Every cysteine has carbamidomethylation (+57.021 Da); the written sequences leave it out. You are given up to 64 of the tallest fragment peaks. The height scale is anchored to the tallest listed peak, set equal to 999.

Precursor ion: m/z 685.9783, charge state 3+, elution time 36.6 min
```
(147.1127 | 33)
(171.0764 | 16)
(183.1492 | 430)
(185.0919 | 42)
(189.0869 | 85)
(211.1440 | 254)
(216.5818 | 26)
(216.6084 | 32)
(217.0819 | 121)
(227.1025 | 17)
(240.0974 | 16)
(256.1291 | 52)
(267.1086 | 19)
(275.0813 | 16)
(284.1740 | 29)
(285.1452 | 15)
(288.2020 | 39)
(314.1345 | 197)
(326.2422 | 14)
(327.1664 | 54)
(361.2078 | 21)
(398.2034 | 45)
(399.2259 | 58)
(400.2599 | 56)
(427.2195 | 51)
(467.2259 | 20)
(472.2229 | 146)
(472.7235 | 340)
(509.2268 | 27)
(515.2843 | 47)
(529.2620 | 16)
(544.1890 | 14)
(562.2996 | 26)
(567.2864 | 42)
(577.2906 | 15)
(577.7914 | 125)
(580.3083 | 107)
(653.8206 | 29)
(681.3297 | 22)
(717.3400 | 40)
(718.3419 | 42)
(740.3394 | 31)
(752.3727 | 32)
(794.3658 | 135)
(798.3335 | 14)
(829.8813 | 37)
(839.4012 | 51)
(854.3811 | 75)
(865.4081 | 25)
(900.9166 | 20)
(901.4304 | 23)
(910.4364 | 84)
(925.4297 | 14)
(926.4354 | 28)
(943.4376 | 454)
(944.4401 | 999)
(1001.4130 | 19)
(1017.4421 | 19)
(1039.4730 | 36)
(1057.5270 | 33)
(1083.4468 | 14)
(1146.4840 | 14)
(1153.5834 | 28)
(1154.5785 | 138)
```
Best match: HEVTICNYEASANPADHK (0.90)
Modifications: only the fixed ones
Chemical formula: C86H130N26O31S
Calculated mass: 2054.9116 Da
Precursor error: +0.7 ppm
Matched intensity: 13%
Backbone bonds with an ion: 13 of 17
Species: Bos taurus
Neutral mass: 2054.913 Da
Peak annotations:
y1: 147.1127
b2: 267.1086
y2: 284.1740
b4: 467.2259
b8^2: 509.2268
b5-18: 562.2996
y5: 567.2864
b5: 580.3083
y6: 681.3297
b6: 740.3394
y7: 752.3727
y8: 839.4012
b7: 854.3811
y9: 910.4364
b8: 1017.4421
y10: 1039.4730
b9: 1146.4840

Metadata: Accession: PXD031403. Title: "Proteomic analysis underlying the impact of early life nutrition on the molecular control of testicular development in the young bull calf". organism=Bos taurus. Conditions of this sample: material: testes parenchyma. The protease here was trypsin. These are HCD spectra acquired on Q Exactive.